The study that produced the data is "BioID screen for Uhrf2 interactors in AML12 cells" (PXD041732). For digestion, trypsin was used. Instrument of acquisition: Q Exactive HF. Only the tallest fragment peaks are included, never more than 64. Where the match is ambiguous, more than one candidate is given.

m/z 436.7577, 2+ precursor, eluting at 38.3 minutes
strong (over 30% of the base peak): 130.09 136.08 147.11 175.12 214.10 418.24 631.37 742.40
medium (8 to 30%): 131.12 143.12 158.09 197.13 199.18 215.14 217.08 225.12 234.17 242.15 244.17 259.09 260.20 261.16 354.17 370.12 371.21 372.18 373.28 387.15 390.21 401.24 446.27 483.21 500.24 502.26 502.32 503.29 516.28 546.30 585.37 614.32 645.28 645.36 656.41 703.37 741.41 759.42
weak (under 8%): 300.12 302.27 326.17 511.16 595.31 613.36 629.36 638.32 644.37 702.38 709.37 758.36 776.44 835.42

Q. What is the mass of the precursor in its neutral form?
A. The expression (m/z − 1.00728) × 2 evaluates to 871.501 Da.

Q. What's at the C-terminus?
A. K (lysine).

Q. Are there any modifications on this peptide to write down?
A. Modifications to report: none.

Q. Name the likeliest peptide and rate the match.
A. LQEEIIK, probable; LQEELLK, outside chance

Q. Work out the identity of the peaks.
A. 130.09: y1-NH3; 147.11: y1; 225.12: b2-NH3; 242.15: b2; 260.20: y2; 354.17: b3-NH3; 371.21: y6-H2O++; 372.18: int. EEI; 373.28: y3; 387.15: int. QEE; 483.21: b4-NH3; 500.24: b4; 502.32: y4; 595.31: b5-H2O; 613.36: y5-H2O; 631.37: y5; 709.37: b6-NH3; 741.41: y6-H2O; 742.40: y6-NH3; 759.42: y6

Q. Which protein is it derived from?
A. Histone-lysine N-methyltransferase SETD2 (Setd2, E9Q5F9), residues 1770 to 1776 (shared; other genes: 2).

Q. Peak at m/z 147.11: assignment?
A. The signal at m/z 147.11 corresponds to y1, namely the last residue (K), charge 1+.

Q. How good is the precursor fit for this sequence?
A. The computed m/z is 436.7580; the error is therefore -0.7 ppm.

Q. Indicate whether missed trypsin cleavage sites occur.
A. Missed cleavages: none.